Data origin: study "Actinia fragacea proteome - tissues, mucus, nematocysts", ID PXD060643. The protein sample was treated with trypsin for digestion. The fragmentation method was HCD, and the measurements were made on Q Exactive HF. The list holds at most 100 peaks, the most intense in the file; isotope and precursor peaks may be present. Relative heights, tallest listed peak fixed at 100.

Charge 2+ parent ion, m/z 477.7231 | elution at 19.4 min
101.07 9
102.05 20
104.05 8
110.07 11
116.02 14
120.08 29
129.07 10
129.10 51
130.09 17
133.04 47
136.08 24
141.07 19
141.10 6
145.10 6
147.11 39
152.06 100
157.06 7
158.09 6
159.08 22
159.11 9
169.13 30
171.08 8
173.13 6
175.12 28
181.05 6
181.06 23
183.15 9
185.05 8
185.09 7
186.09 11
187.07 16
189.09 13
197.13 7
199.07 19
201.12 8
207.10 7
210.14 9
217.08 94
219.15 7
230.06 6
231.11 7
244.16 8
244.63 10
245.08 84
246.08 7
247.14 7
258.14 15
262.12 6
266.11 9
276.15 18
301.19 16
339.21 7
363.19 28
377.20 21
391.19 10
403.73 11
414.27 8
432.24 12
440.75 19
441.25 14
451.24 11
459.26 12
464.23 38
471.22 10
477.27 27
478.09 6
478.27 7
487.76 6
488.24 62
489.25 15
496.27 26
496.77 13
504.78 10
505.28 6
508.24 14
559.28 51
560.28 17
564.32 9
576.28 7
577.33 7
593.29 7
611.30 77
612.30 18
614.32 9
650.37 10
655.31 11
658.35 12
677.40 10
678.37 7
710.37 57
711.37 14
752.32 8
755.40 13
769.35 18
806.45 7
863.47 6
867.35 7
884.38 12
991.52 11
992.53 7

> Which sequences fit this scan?
DEVFTSEK, 99%

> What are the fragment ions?
102.05 imm. E, 120.08 imm. F, 129.10 y1-H2O, 130.09 y1-NH3, 147.11 y1, 217.08 a2, 245.08 b2, 246.08 b2 M+1, 258.14 y2-H2O, 276.15 y2, 363.19 y3, 464.23 y4, 593.29 y5-H2O, 611.30 y5, 612.30 y5 M+1, 710.37 y6, 711.37 y6 M+1

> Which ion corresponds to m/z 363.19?
m/z 363.19 = y3; the last 3 residues (SEK), charge 1+.

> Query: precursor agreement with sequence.
The computed m/z is 477.7244; the error is therefore -2.7 ppm.